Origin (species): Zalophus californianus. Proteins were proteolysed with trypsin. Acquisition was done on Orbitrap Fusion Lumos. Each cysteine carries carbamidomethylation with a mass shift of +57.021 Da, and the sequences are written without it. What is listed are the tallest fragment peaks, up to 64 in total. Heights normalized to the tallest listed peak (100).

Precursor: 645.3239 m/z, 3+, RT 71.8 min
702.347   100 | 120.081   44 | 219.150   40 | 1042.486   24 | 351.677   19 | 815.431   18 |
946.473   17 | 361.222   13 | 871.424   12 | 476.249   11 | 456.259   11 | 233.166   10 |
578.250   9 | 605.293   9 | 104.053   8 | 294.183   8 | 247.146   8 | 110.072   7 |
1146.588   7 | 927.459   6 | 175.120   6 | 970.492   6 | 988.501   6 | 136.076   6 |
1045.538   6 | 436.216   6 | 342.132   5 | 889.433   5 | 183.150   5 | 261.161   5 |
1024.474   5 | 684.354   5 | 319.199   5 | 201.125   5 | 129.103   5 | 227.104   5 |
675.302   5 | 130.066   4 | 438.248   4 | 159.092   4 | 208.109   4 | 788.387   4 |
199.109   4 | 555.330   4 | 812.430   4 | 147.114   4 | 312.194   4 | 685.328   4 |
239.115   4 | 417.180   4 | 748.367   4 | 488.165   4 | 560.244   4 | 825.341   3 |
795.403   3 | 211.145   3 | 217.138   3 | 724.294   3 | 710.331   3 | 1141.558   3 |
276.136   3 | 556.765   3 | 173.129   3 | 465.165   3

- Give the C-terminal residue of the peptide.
  R, arginine.

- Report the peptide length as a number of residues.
  It has 17 residues.

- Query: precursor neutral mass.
  Take the m/z, subtract 1.00728, multiply what remains by 3, and you get 1932.950 Da.

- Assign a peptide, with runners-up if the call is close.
  LFDSDPITVMIPEDVSR
Posterior probability: 99%
Other possibilities: none close

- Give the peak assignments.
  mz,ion
702.347,y6+
120.081,imm F
351.677,y6++
815.431,y7+
946.473,y8+
361.222,y3+
871.424,b8-H2O+
476.249,y4+
233.166,a2+
578.250,b5+
605.293,y5+
104.053,imm M
294.183,int(PIT-H2O)
1146.588,y10+
175.120,y1+
970.492,b9-H2O+
988.501,b9+
1045.538,y9+
342.132,int(PED)
889.433,b8+
183.150,int(PI-CO)
261.161,b2+
201.125,int(TV)
227.104,int(PE)
675.302,b6+
788.387,b7+
199.109,int(PE-CO)
312.194,int(PIT)
560.244,b5-H2O+
211.145,int(PI)
173.129,int(TV-CO)
465.165,int(FDSD)